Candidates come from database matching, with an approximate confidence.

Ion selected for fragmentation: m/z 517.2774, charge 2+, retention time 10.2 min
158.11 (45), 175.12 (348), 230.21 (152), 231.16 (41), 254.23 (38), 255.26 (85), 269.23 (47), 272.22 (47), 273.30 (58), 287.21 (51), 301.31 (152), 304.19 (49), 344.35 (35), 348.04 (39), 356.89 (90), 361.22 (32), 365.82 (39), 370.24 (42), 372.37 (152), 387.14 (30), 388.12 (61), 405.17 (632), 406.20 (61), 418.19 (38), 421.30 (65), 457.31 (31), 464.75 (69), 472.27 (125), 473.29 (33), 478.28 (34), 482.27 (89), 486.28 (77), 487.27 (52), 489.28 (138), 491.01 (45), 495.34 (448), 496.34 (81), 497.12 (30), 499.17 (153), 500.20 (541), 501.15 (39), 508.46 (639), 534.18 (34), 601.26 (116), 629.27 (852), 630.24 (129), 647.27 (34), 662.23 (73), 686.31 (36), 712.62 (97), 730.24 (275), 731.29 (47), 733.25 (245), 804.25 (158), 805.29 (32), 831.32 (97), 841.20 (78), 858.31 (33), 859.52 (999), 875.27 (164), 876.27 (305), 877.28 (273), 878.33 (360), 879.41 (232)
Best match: [TMT6plex]-AAQETER
Confidence: near certain, 99%
Modified residues: a TMT 6/10/11-plex tag on the N-terminus | Explained intensity: 59% | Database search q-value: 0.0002 | Protein: BAG family molecular chaperone regulator 5 (Bag5, Q8CI32) | Precursor neutral mass: 1032.540 Da
Fragment assignments:
158.11 45 y1-17
175.12 348 y1
230.21 152 unknown
231.16 41 unknown
254.23 38 unknown
255.26 85 unknown
269.23 47 unknown
272.22 47 unknown
273.30 58 a1
287.21 51 unknown
301.31 152 b1
304.19 49 y2
344.35 35 a2
348.04 39 unknown
356.89 90 unknown
361.22 32 unknown
365.82 39 unknown
370.24 42 unknown
372.37 152 b2
387.14 30 y3-18
388.12 61 y3-17
405.17 632 y3
406.20 61 y3 13C
418.19 38 unknown
421.30 65 unknown
457.31 31 unknown
464.75 69 unknown
472.27 125 a3
473.29 33 unknown
478.28 34 unknown
482.27 89 b3-18
486.28 77 unknown
487.27 52 unknown
489.28 138 unknown
491.01 45 unknown
495.34 448 unknown
496.34 81 unknown
497.12 30 unknown
499.17 153 unknown
500.20 541 b3
501.15 39 b3 13C
508.46 639 precursor-18^2
534.18 34 y4
601.26 116 unknown
629.27 852 b4
630.24 129 b4 13C
647.27 34 unknown
662.23 73 y5
686.31 36 unknown
712.62 97 unknown
730.24 275 b5
731.29 47 b5 13C
733.25 245 y6
804.25 158 unknown
805.29 32 unknown
831.32 97 unknown
841.20 78 unknown
858.31 33 unknown
859.52 999 b6
875.27 164 unknown
876.27 305 unknown
877.28 273 unknown
878.33 360 unknown
879.41 232 unknown

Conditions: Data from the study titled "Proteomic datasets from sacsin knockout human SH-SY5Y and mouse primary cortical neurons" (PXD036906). This one is from Mus musculus. Protein cleavage by trypsin. Method used for fragmentation: CID. The fragment scans are low resolution (about ±0.5 m/z).